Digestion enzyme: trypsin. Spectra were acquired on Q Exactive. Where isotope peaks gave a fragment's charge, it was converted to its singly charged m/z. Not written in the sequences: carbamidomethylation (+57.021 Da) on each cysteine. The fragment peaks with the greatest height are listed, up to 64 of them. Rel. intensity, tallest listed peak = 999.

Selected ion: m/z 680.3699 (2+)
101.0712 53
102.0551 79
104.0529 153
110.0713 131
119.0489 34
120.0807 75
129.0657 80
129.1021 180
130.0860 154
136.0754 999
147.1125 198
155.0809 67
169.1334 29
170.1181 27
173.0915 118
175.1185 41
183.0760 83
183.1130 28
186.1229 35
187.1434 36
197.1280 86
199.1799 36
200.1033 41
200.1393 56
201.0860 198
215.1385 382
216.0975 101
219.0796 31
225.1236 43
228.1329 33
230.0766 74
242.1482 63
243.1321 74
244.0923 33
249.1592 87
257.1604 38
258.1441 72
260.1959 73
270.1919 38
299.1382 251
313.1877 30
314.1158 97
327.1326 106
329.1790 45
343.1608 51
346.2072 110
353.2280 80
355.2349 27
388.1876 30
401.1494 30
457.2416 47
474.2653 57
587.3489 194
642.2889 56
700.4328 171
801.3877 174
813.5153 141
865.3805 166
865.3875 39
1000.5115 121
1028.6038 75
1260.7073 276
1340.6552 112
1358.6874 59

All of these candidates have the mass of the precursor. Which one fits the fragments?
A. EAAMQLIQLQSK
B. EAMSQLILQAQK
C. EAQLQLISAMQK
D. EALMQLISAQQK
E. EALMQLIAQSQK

Option B, EAMSQLILQAQK. Matched b and y ions stand at 2 for A, 8 for B, 2 for C, 3 for D and 2 for E.

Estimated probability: 0.99
Matched peaks:
imm(Q) 101.0712
a1 102.0551
imm(M) 104.0529
y1-H2O 129.1021
y1-NH3 130.0860
y1 147.1125
a2 173.0915
b2-H2O 183.0760
b2 201.0860
y2-H2O 257.1604
y2-NH3 258.1441
internal-LQA 313.1877
b3-H2O 314.1158
y3-NH3 329.1790
y3 346.2072
internal-QLI 355.2349
b4-H2O 401.1494
y4-NH3 457.2416
y4 474.2653
y5 587.3489
b6-H2O 642.2889
y6 700.4328
y7 813.5153
y9 1028.6038